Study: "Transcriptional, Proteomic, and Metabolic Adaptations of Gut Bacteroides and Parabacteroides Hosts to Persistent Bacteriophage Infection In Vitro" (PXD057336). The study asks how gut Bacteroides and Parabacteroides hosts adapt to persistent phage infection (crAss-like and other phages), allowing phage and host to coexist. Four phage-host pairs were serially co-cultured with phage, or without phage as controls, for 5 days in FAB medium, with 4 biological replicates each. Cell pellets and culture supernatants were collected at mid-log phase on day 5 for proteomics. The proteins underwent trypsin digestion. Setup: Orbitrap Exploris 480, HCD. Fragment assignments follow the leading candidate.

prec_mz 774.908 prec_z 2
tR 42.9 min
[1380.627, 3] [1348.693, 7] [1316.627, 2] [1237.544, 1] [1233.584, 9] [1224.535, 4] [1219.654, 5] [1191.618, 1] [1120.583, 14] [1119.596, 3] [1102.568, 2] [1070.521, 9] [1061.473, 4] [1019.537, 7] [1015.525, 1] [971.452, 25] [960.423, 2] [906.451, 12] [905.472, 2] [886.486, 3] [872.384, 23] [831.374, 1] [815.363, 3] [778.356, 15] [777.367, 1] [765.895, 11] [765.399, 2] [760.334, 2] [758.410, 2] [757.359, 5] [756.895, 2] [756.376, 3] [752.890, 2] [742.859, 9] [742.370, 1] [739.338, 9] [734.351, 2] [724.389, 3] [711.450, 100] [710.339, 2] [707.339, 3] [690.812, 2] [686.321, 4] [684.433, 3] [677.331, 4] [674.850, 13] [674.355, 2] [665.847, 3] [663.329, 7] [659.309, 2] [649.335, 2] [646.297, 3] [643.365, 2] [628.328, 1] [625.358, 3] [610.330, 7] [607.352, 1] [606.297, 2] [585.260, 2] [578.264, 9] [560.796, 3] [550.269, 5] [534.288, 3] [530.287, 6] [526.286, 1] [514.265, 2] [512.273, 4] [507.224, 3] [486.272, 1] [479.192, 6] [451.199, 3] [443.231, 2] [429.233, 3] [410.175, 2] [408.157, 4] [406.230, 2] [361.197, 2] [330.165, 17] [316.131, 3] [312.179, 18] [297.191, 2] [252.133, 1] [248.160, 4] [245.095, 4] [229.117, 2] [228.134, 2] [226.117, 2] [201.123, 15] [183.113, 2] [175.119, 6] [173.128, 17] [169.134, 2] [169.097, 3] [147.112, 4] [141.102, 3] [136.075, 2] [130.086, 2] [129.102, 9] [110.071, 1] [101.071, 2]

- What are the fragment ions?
  a2 = 173.13; b3 = 330.17; y7 = 778.36; b2 = 201.12; y10 = 1120.58; y12²⁺ = 674.85; y8 = 906.45; y1-H2O = 129.10; y11²⁺ = 610.33; y9 = 1019.54; y12 = 1348.69; y6 = 663.33; b5 = 530.29; y11 = 1219.65; y1 = 147.11; y2 = 248.16; b5-H2O = 512.27; b4 = 429.23; y10²⁺ = 560.80; y12-H2O²⁺ = 665.85; b6-H2O = 625.36; y5 = 534.29; y6-NH3 = 646.30; b8 = 886.49; y13²⁺ = 724.39; y4 = 406.23; y1-NH3 = 130.09; b2-H2O = 183.11; y10-H2O = 1102.57; imm. Q = 101.07; b6 = 643.37; b9 = 1015.53

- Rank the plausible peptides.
  TVEVTLKN[+0.9840]EQGTTK
Confidence: 99%